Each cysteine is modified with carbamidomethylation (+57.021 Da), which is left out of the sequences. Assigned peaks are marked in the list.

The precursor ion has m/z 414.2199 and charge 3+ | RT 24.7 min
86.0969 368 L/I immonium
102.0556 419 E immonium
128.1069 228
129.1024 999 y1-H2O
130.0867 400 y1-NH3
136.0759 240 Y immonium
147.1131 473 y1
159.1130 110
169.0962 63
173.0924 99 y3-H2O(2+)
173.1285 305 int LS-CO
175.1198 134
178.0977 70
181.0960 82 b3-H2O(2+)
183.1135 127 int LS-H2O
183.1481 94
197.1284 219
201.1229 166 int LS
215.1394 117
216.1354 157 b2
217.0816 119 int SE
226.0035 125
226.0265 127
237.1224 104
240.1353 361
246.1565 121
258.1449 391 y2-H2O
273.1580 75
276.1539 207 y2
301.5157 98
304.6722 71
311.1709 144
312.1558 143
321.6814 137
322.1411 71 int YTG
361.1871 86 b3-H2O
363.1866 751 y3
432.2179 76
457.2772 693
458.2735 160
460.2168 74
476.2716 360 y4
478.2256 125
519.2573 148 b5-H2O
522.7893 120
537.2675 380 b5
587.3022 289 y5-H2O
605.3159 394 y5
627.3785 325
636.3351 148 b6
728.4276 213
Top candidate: SKYTGVELSEK - high
PTMs: none | Error: +2.6 ppm | Intensity explained: 62% | Backbone bonds with an ion: 7 of 10 | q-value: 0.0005 | Organism: Streptomyces peucetius | Measured neutral mass: 1239.638 Da | Order taken from the database: S1-K2, Y3-G5

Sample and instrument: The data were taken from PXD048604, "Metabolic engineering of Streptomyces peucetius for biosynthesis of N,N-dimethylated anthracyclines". Species sampled: Streptomyces peucetius subsp. caesius. The enzyme used for digestion was trypsin. Peptides were fragmented with HCD and the spectra were recorded on Q Exactive HF.